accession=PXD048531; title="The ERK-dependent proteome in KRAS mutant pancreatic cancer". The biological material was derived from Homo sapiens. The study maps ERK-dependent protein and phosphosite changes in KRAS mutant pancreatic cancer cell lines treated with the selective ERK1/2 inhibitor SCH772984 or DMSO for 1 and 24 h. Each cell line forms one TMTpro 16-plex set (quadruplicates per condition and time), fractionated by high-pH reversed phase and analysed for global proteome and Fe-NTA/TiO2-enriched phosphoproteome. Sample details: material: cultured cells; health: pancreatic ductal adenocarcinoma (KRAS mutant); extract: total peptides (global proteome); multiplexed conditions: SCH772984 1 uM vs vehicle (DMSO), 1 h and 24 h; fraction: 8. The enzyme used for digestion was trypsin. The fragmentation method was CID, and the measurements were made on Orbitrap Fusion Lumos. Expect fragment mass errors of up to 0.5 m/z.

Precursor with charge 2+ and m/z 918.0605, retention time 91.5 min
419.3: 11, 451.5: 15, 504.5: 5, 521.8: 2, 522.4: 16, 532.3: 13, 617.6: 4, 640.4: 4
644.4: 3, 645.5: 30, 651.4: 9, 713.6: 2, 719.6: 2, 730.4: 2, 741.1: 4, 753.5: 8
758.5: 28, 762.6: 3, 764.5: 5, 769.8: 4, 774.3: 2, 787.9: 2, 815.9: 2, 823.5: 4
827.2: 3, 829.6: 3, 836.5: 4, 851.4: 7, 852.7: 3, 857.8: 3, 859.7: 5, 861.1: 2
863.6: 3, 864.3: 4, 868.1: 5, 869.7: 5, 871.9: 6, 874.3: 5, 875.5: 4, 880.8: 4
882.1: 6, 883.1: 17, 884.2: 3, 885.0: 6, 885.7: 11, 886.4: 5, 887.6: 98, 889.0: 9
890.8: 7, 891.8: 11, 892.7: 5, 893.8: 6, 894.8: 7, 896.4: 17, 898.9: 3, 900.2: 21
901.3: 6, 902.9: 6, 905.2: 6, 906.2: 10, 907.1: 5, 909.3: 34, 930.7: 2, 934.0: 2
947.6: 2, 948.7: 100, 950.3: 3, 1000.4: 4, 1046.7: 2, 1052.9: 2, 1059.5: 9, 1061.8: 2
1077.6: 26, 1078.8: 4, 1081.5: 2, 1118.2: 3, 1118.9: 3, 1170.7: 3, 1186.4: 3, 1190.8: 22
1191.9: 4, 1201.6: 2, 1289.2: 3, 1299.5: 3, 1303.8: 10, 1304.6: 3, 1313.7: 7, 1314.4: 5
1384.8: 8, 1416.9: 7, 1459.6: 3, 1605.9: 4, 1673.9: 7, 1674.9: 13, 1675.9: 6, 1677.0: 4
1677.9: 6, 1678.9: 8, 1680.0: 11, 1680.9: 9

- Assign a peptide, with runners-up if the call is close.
  * (tmtpro)-NLLLEPSLEAK(tmtpro) - 99%

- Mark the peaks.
  b1 419.3; y1 451.5; y2 522.4; b2 532.3; b3 645.5; y3 651.4; b4 758.5; y4 764.5; b5 887.6; precursor-H2O++ 909.3; y6-H2O 930.7; y6 948.7; y7 1077.6; y7 isotope 1078.8; y8 1190.8; y8 isotope 1191.9; y9 1303.8; y9 isotope 1304.6; b10 1384.8; y10 1416.9

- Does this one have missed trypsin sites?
  No, none.

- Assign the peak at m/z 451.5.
  m/z 451.5 is identified as y1, representing the last residue (K), charge 1+.